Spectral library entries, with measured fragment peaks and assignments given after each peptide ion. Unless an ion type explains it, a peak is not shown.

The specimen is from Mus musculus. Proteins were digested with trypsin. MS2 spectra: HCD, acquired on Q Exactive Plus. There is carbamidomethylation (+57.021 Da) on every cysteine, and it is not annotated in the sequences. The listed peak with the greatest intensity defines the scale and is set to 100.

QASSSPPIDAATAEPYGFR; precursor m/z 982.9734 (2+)
136.0753 4 [Y immonium]
172.1071 5 [a(2)]
175.1187 10 [y(1)]
182.0914 4 [b(2)-18]
183.0761 4 [b(2)-17]
200.1024 16 [b(2)]
269.1246 4 [b(3)-18]
270.1076 14 [b(3)-17]
287.1336 5 [b(3)]
308.1962 9 [internal PPI]
356.1544 5 [b(4)-18]
379.2066 4 [y(3)]
423.2217 17 [internal PPID]
443.1870 5 [b(5)-18]
494.2614 4 [internal PPIDA]
565.2948 3 [internal PPIDAA]
622.3005 4 [y(5)-17]
639.3219 45 [y(5)]
744.3664 4 [y(14)-17^2]
752.8731 100 [y(14)^2]
768.3717 12 [y(6)]
839.3963 14 [y(7)]
865.4009 3 [b(9)-18]
940.4469 19 [y(8)]
974.4587 20 [p-17^2]
1011.4847 15 [y(9)]
1082.5258 33 [y(10)]
1310.6273 3 [y(12)]
1311.6230 3 [y(12)+i]
1407.6863 32 [y(13)]
1504.7377 83 [y(14)]
1591.7650 14 [y(15)]
1678.8044 5 [y(16)]
1765.8339 8 [y(17)]
P(correct): 99%

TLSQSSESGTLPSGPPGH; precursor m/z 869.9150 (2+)
156.0762 9 [y(1)]
187.1434 31 [a(2)]
215.1382 20 [b(2)]
216.0969 15 [internal SQ]
303.1292 9 [internal SQS]
310.1501 10 [y(3)]
339.1630 3 [internal PSGP]
407.2024 37 [y(4)]
412.2163 5 [b(4)-18]
464.2251 24 [y(5)]
493.2376 4 [internal PSGPPG]
551.2526 9 [y(6)]
630.2988 5 [y(7)-18]
648.3079 100 [y(7)]
761.3918 13 [y(8)]
862.4352 4 [y(9)]
919.4610 12 [y(10)]
960.4150 4 [b(10)-18]
1006.4922 18 [y(11)]
1117.5161 4 [y(12)-18]
1135.5358 3 [y(12)]
1222.5692 12 [y(13)]
1291.5958 3 [y(14)-18]
1309.5924 17 [y(14)]
P(correct): 99%

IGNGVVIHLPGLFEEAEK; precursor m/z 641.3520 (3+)
143.1175 9 [a(2)]
147.1125 15 [y(1)]
171.1122 13 [b(2)]
229.0922 6 [internal GNG]
258.1440 6 [y(2)-18]
271.1395 8 [internal NGV]
347.1918 10 [y(3)]
350.2178 12 [internal VIH]
364.2336 8 [internal IHL]
476.2309 6 [y(4)]
510.2555 8 [y(9)^2]
605.2767 7 [y(5)]
752.3456 12 [y(6)]
773.4307 6 [b(8)-17]
790.4522 19 [b(8)]
904.9788 11 [y(17)^2]
922.4476 10 [y(8)]
1019.5018 100 [y(9)]
1132.5856 22 [y(10)]
1269.6456 16 [y(11)]
1382.7308 7 [y(12)]
P(correct): 99%